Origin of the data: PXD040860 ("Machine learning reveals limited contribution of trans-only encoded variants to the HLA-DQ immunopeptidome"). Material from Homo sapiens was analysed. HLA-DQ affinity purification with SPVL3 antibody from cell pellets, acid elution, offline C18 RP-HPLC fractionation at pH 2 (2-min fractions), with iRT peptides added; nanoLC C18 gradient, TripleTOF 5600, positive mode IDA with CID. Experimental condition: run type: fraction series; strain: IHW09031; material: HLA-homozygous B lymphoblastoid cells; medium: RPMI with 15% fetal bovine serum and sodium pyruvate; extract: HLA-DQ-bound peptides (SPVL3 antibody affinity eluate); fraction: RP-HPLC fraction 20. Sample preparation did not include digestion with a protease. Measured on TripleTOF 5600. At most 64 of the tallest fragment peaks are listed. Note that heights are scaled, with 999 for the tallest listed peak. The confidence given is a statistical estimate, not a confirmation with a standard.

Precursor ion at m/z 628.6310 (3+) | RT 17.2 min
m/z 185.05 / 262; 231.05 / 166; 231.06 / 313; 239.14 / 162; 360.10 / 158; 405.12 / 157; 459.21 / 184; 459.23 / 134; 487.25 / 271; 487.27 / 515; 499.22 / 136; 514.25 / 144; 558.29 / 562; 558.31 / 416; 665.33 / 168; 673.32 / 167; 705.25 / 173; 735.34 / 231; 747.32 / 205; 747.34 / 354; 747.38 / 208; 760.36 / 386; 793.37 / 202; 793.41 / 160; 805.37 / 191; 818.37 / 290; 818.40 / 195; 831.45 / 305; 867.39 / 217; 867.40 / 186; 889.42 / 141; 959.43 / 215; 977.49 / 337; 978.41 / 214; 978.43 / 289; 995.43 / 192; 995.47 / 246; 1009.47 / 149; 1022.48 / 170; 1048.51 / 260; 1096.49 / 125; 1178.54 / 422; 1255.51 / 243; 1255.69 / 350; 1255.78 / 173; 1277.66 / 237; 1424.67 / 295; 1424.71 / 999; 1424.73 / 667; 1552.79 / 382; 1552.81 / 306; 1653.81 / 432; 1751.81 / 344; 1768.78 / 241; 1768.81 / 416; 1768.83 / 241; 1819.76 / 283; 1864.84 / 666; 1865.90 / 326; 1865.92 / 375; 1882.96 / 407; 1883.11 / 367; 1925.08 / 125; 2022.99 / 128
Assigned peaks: {"487.27": "y5", "558.29": "y6", "673.32": "y7", "760.36": "y8", "1022.48": "y10", "1178.54": "y11", "1277.66": "y12", "1424.71": "y13", "1552.79": "y14", "1653.81": "y15", "1768.83": "y16", "231.06": "b2", "1009.47": "b8", "818.40": "y15-H2O^2", "1751.81": "y16-NH3", "818.37": "b15-NH3^2"}
Suggested sequence: DDTQFVRFDSDAASPRG (90%)
Modifications: none; Elemental formula: C79H118N24O30; Explained intensity: 32%; Bonds covered: 12 of 16; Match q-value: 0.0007; Source protein: HLA class I histocompatibility antigen, C alpha chain (HLA-C, P10321); Residues: 53-69; Organism: Homo sapiens; Order not fixed by the main ion series: A13-G17